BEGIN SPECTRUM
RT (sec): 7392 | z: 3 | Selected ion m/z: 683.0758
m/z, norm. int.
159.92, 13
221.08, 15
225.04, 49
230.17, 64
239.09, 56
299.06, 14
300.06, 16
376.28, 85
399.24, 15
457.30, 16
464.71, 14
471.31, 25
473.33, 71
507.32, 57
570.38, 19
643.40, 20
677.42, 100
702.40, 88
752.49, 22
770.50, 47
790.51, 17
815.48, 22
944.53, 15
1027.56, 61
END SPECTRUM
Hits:
1. [+229.1629]-GALSGSLETVILGLMK[+229.1629] (prob. 99%)
Modified residues: a TMT 6/10/11-plex tag on the N-terminus and a TMT 6/10/11-plex tag on K16
Elemental formula: C86[13C]8H165N19[15N]2O26S
Monoisotopic mass: 2046.2164 Da
Bond coverage: 8 of 15
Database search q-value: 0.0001
Source protein: Annexin (anxa2a, Q804G9)
Taxon: Danio rerio
Neutral mass: 2046.206 Da
Order taken from the database: G1-L3, S4-S6, T9-I11, G13-L14
Peak identities: y1 at 376.28 | y2 at 507.32 | y4 at 677.42 | y5 at 790.51 | b3 at 471.31 | b6 at 702.40 | b7 at 815.48 | b8 at 944.53 | b9-H2O at 1027.56 | whole tag at 230.17

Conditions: Origin (species): Danio rerio. Zebrafish were exposed for 21 days to the aromatase inhibitor fadrozole at 0, 0.1, 1 and 10 µg/L in a fish short-term reproduction assay to link aromatase inhibition with reproductive effects. Liver and gonad proteomes of each sex were quantified by TMT-6plex, with the dose groups and replicates pooled into one multiplexed run per tissue. Experimental condition: material: testis; time: 21 days exposure. Digestion of the proteins employed trypsin. MS used: Q Exactive.